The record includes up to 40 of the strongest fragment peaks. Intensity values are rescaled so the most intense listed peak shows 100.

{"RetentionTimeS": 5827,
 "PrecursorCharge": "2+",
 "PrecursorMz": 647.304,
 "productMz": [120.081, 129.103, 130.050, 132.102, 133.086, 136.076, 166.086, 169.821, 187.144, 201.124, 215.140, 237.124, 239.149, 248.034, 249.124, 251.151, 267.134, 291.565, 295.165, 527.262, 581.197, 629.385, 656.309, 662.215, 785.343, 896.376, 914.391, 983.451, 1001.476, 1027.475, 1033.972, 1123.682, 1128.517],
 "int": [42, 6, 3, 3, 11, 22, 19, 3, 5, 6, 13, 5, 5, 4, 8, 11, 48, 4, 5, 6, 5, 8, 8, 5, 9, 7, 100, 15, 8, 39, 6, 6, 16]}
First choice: LHFEEEEITF (prob. 0.99)
Modified residues: none | Backbone bonds with an ion: 7 of 9 | From protein: Phosphatidylinositol 3,4,5-trisphosphate 5-phosphatase 1 (INPP5D, Q92835) | Residues: 631-640 | Measured neutral mass: 1292.593 Da | Order taken from the database: L1-H2, F3-E4
Ions assigned: 120.08 = immonium F, 166.09 = y1, 187.14 = int IT-CO, 215.14 = int IT, 249.12 = y2-H2O, 251.15 = b2, 267.13 = y2, 527.26 = b4, 656.31 = b5, 785.34 = b6, 914.39 = b7, 1027.48 = b8, 1128.52 = b9

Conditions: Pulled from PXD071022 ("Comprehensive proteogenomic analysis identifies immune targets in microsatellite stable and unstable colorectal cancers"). The analysed material came from Homo sapiens. Sample details: material: primary tumor tissue (colon); clinical group: colorectal adenocarcinoma; extract: HLA class I peptides (W6/32 immunoprecipitation). Which protease was used? None; the peptides were measured undigested. Instrument | Orbitrap Ascend.